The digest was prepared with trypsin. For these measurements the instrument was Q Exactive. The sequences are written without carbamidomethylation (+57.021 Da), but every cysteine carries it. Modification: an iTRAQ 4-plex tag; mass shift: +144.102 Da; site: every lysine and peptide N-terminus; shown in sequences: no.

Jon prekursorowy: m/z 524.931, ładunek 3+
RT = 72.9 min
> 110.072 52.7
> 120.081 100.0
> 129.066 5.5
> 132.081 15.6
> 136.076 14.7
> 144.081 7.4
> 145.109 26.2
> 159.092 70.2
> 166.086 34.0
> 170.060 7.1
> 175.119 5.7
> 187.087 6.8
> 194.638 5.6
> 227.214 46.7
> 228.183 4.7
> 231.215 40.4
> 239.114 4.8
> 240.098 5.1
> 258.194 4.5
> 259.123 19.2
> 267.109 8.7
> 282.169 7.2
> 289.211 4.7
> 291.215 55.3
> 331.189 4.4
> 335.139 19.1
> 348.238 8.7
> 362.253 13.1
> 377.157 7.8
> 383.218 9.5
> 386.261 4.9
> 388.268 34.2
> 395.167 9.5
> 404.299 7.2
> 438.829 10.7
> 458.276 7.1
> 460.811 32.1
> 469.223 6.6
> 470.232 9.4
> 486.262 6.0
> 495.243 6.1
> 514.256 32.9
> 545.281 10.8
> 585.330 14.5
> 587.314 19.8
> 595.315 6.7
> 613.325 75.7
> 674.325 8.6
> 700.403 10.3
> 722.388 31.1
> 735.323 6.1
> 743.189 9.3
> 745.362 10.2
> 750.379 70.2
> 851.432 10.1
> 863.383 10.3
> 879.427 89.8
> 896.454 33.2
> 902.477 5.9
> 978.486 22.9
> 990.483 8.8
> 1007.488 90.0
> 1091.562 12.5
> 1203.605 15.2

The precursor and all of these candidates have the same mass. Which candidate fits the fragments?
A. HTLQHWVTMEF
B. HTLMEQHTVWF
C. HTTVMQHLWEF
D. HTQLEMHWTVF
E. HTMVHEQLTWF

E - HTMVHEQLTWF.

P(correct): 99%
Fragment matches:
| m/z | ion |
|---|---|
| 110.072 | Imm-H |
| 120.081 | Imm-F |
| 145.109 | whole tag |
| 159.092 | Imm-W |
| 166.086 | y1 |
| 239.114 | HE-CO internal |
| 267.109 | HE internal |
| 282.169 | b1 |
| 377.157 | HEQ-H2O internal |
| 383.218 | b2 |
| 395.167 | HEQ internal |
| 469.223 | TMVH internal |
| 486.262 | a3 |
| 495.243 | b7-H2O++ |
| 514.256 | b3 |
| 585.330 | a4 |
| 595.315 | b4-H2O |
| 613.325 | b4 |
| 722.388 | a5 |
| 750.379 | b5 |
| 851.432 | a6 |
| 879.427 | b6 |
| 1007.488 | b7 |
| 1203.605 | b9-H2O |